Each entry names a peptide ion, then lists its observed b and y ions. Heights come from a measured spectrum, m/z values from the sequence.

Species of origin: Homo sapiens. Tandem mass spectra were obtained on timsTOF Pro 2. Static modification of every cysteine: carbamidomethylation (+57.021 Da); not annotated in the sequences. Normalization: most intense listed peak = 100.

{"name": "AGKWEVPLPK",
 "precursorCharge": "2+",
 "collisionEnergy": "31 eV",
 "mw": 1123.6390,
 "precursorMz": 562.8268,
 "mz_array": [244.1656, 357.2496, 443.2401, 454.3024, 553.3708, 572.2827, 671.3511, 682.4134, 768.4039, 868.4927, 881.4880, 996.5877],
 "intensity_array": [80, 42, 80, 68, 84, 33, 100, 54, 17, 32, 33, 36],
 "assignment": ["y(2)", "y(3)", "b(4)", "y(4)", "y(5)", "b(5)", "b(6)", "y(6)", "b(7)", "y(7)", "b(8)", "y(8)"]}

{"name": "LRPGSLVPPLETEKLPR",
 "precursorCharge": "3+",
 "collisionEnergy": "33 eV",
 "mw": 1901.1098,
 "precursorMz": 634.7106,
 "mz_array": [312.6950, 385.2558, 459.2820, 511.2987, 513.3508, 541.8138, 590.3402, 624.3828, 723.4512, 743.4410, 820.5040, 872.4836, 1082.6205, 1179.6732],
 "intensity_array": [52, 11, 9, 21, 42, 25, 100, 28, 65, 29, 20, 52, 25, 12],
 "assignment": ["b(6)^2+", "y(3)", "b(9)^2+", "b(5)", "y(4)", "y(9)^2+", "y(10)^2+", "b(6)", "b(7)", "y(6)", "b(8)", "y(7)", "y(9)", "y(10)"]}

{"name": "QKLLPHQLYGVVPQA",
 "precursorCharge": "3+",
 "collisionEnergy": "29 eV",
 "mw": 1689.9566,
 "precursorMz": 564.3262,
 "mz_array": [315.1663, 414.2347, 423.2532, 479.7953, 483.3289, 561.3269, 589.8376, 639.3719, 688.9061, 717.4406],
 "intensity_array": [49, 18, 51, 44, 30, 100, 44, 79, 9, 17],
 "assignment": ["y(3)", "y(4)", "b(7)^2+", "b(8)^2+", "b(4)", "b(9)^2+", "b(10)^2+", "b(11)^2+", "b(12)^2+", "b(6)"]}

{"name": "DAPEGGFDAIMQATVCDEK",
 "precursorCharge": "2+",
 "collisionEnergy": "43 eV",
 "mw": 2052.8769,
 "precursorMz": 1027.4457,
 "mz_array": [551.2130, 751.3291, 822.3662, 860.3421, 950.4247, 973.4261, 1081.4652, 1584.7032, 1641.7247],
 "intensity_array": [100, 51, 42, 19, 51, 21, 23, 49, 43],
 "assignment": ["y(4)", "y(6)", "y(7)", "b(9)", "y(8)", "b(10)", "y(9)", "y(14)", "y(15)"]}

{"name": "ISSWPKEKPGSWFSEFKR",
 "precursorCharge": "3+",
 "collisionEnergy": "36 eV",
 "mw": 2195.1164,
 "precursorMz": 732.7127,
 "mz_array": [407.2163, 450.2823, 500.2560, 543.7720, 572.2827, 620.8091, 666.3569, 813.4254, 999.5047, 1042.0234, 1143.5582],
 "intensity_array": [47, 76, 100, 45, 82, 100, 61, 36, 42, 20, 79],
 "assignment": ["y(6)^2+", "y(3)", "y(7)^2+", "y(8)^2+", "y(9)^2+", "y(10)^2+", "y(5)", "y(6)", "y(7)", "y(17)^2+", "y(9)"]}

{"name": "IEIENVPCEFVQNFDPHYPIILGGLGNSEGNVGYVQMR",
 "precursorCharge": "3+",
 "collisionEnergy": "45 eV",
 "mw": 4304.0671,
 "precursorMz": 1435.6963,
 "mz_array": [434.2180, 485.2606, 698.3719, 932.4727, 1293.6421, 1334.6594, 1458.6934, 1476.7336, 1577.2711],
 "intensity_array": [14, 74, 59, 100, 27, 12, 54, 44, 31],
 "assignment": ["y(3)", "b(4)", "b(6)", "y(18)^2+", "y(24)^2+", "b(22)^2+", "b(12)", "b(26)^2+", "b(28)^2+"]}

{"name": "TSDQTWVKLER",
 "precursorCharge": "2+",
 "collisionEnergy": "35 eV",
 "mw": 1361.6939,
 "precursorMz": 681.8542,
 "mz_array": [304.1139, 304.1616, 417.2456, 432.1725, 533.2202, 545.3406, 644.4090, 719.2995, 830.4883, 931.5359, 1059.5946, 1174.6215, 1188.5895],
 "intensity_array": [34, 74, 70, 15, 53, 100, 29, 47, 88, 72, 10, 21, 10],
 "assignment": ["b(3)", "y(2)", "y(3)", "b(4)", "b(5)", "y(4)", "y(5)", "b(6)", "y(6)", "y(7)", "y(8)", "y(9)", "b(10)"]}

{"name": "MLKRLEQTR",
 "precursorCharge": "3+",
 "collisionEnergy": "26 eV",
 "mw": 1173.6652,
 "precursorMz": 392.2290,
 "mz_array": [276.1666, 321.7096, 401.7301, 404.2252, 450.2602, 465.7776, 522.3196, 533.2678, 646.3519],
 "intensity_array": [3, 6, 21, 3, 13, 44, 100, 13, 22],
 "assignment": ["y(2)", "b(5)^2+", "y(6)^2+", "y(3)", "b(7)^2+", "y(7)^2+", "y(8)^2+", "y(4)", "y(5)"]}

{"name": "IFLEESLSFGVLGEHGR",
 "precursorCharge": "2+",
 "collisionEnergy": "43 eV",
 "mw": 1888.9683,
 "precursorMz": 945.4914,
 "mz_array": [232.1404, 261.1598, 369.1993, 374.2438, 498.2419, 503.2864, 555.2634, 632.3290, 668.3475, 719.3610, 767.4159, 824.4373, 832.4451, 919.4771, 971.5057, 1058.5377, 1123.5670, 1171.6218, 1222.6354, 1258.6538, 1387.6964, 1516.7390, 1521.7836, 1629.8231],
 "intensity_array": [9, 22, 35, 25, 18, 13, 100, 12, 23, 17, 13, 40, 6, 6, 33, 53, 6, 12, 6, 30, 6, 16, 12, 28],
 "assignment": ["y(2)", "b(2)", "y(3)", "b(3)", "y(4)", "b(4)", "y(5)", "b(5)", "y(6)", "b(6)", "y(7)", "y(8)", "b(7)", "b(8)", "y(9)", "y(10)", "b(10)", "y(11)", "b(11)", "y(12)", "y(13)", "y(14)", "b(14)", "y(15)"]}

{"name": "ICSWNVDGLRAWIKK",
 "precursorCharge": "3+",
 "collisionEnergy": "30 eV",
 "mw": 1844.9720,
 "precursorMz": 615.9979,
 "mz_array": [388.2918, 486.3111, 543.8246, 650.3802, 661.2762, 743.4199, 786.9359, 866.9512, 914.5934, 971.6149, 1086.6418, 1185.7102, 1299.7532, 1458.6947],
 "intensity_array": [44, 97, 13, 24, 9, 100, 61, 45, 10, 11, 19, 38, 24, 55],
 "assignment": ["y(3)", "y(8)^2+", "y(9)^2+", "y(11)^2+", "b(5)", "y(12)^2+", "y(13)^2+", "y(14)^2+", "y(7)", "y(8)", "y(9)", "y(10)", "y(11)", "b(12)"]}

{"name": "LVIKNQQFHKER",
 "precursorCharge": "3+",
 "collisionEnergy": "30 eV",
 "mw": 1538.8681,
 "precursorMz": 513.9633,
 "mz_array": [304.1616, 358.6956, 422.7249, 432.2565, 486.7541, 543.7756, 569.3154, 607.8231, 664.3651, 683.3855, 716.3839, 844.4424, 972.5010, 1086.5439],
 "intensity_array": [8, 20, 21, 100, 29, 19, 69, 95, 55, 44, 63, 29, 16, 35],
 "assignment": ["y(2)", "y(5)^2+", "y(6)^2+", "y(3)", "y(7)^2+", "y(8)^2+", "y(4)", "y(9)^2+", "y(10)^2+", "b(11)^2+", "y(5)", "y(6)", "y(7)", "y(8)"]}